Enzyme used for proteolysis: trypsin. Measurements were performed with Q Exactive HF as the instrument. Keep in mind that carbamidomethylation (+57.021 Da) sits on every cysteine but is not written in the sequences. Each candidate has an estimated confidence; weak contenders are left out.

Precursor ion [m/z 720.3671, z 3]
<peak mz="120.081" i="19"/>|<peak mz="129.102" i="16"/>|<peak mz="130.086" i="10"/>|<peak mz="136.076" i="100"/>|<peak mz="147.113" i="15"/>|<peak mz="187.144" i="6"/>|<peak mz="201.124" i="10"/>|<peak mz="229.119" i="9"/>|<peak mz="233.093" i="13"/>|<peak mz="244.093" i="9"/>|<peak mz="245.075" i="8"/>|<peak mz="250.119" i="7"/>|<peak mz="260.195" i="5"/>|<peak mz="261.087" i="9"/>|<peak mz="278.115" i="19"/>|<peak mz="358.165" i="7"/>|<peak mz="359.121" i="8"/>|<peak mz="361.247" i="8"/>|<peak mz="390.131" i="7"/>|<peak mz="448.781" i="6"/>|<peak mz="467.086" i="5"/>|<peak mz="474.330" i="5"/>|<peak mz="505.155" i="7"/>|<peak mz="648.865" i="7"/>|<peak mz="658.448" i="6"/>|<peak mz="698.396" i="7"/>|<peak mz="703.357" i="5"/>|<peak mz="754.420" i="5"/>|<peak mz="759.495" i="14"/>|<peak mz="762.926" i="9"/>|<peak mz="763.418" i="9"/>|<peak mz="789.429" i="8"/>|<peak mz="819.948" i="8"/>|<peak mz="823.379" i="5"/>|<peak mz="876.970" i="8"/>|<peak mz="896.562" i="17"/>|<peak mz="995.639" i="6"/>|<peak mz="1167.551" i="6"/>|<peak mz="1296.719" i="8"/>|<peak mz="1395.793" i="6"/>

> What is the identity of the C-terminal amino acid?
K (lysine).

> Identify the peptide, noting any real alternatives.
YNEDLEVDDAVHTAILTLK (99%)

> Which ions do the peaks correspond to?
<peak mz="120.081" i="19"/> ?|<peak mz="129.102" i="16"/> y1-H2O|<peak mz="130.086" i="10"/> y1-NH3|<peak mz="136.076" i="100"/> imm. Y|<peak mz="147.113" i="15"/> y1|<peak mz="187.144" i="6"/> ?|<peak mz="201.124" i="10"/> internal-DL-CO|<peak mz="229.119" i="9"/> internal-DL|<peak mz="233.093" i="13"/> ?|<peak mz="244.093" i="9"/> internal-NE|<peak mz="245.075" i="8"/> ?|<peak mz="250.119" i="7"/> a2|<peak mz="260.195" i="5"/> y2|<peak mz="261.087" i="9"/> b2-NH3|<peak mz="278.115" i="19"/> b2|<peak mz="358.165" i="7"/> internal-EDL|<peak mz="359.121" i="8"/> internal-NED|<peak mz="361.247" i="8"/> y3|<peak mz="390.131" i="7"/> b3-NH3|<peak mz="448.781" i="6"/> y8++|<peak mz="467.086" i="5"/> ?|<peak mz="474.330" i="5"/> y4|<peak mz="505.155" i="7"/> b4-NH3|<peak mz="648.865" i="7"/> y12++|<peak mz="658.448" i="6"/> y6|<peak mz="698.396" i="7"/> y13++|<peak mz="703.357" i="5"/> ?|<peak mz="754.420" i="5"/> ?|<peak mz="759.495" i="14"/> y7|<peak mz="762.926" i="9"/> y14++|<peak mz="763.418" i="9"/> ?|<peak mz="789.429" i="8"/> ?|<peak mz="819.948" i="8"/> ?|<peak mz="823.379" i="5"/> ?|<peak mz="876.970" i="8"/> y16++|<peak mz="896.562" i="17"/> y8|<peak mz="995.639" i="6"/> y9|<peak mz="1167.551" i="6"/> ?|<peak mz="1296.719" i="8"/> y12|<peak mz="1395.793" i="6"/> y13